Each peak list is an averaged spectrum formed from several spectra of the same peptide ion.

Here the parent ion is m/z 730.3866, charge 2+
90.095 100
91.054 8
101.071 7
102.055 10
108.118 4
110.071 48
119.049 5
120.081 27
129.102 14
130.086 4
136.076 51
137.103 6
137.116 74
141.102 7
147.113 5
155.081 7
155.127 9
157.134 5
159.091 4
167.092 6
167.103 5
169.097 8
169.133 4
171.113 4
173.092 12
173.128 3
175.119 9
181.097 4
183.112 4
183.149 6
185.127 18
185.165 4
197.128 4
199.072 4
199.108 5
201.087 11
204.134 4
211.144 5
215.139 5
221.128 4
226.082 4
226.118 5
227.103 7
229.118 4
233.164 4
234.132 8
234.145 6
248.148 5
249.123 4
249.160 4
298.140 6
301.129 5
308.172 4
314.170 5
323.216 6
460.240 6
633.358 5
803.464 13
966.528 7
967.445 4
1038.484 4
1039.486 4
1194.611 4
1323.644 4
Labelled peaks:
- 102.055: imm. E
- 120.081: imm. F
- 136.076: imm. Y
- 185.127: y1
- 248.148: b2-H2O
- 633.358: y5
- 803.464: y7
- 966.528: y8
- 1194.611: y10
- 1323.644: y11
Peptide matches:
1. K(+8)ENNYGLSITFR(+10)	confident
Intensity explained: 22%
From protein: Protein translocase subunit SecD (secD, P0AG90)
Position in protein: 170-181
Taxon: Escherichia coli

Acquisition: The biological material was derived from Escherichia coli. The fragmentation method was HCD.